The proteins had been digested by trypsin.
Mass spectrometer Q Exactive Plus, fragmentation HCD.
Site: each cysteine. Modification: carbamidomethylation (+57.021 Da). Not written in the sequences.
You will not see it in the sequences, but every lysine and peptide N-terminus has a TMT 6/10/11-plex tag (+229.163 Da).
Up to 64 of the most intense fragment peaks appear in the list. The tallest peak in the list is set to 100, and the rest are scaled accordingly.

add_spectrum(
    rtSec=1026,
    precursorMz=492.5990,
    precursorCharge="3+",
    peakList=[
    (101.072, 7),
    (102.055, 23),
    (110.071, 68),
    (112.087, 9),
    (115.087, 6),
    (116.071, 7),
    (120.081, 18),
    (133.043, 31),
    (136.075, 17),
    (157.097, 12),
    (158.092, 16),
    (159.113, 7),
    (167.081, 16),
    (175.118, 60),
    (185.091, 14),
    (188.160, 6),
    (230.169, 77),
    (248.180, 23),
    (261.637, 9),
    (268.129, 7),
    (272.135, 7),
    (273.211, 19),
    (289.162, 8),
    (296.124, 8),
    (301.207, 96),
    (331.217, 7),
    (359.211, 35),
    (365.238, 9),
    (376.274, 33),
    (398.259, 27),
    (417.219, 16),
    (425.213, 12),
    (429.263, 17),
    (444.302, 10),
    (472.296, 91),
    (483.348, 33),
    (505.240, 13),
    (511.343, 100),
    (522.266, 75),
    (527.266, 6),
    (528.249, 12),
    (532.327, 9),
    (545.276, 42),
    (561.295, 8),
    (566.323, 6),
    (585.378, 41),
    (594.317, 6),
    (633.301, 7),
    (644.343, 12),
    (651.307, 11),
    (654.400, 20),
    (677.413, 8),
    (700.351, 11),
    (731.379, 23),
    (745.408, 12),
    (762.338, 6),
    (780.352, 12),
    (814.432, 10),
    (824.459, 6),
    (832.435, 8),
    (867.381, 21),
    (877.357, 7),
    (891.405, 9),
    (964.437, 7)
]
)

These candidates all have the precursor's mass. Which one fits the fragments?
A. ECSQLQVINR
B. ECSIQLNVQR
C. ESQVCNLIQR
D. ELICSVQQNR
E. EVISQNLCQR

Chosen: D (ELICSVQQNR).

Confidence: very strong, 99%
Fragment annotation: immonium Q = 101.072, immonium E = 102.055, immonium R-NH3 = 112.087, immonium C(cam) = 133.043, y1-NH3 = 158.092, y1 = 175.118, whole tag = 230.169, y2-NH3 = 272.135, y2 = 289.162, a1 = 331.217, b1 = 359.211, y3 = 417.219, a2 = 444.302, b2 = 472.296, y4-H2O = 527.266, y4-NH3 = 528.249, y4 = 545.276, b3 = 585.378, y5 = 644.343, y6 = 731.379, b4 = 745.408, b5-H2O = 814.432, b5 = 832.435, y7 = 891.405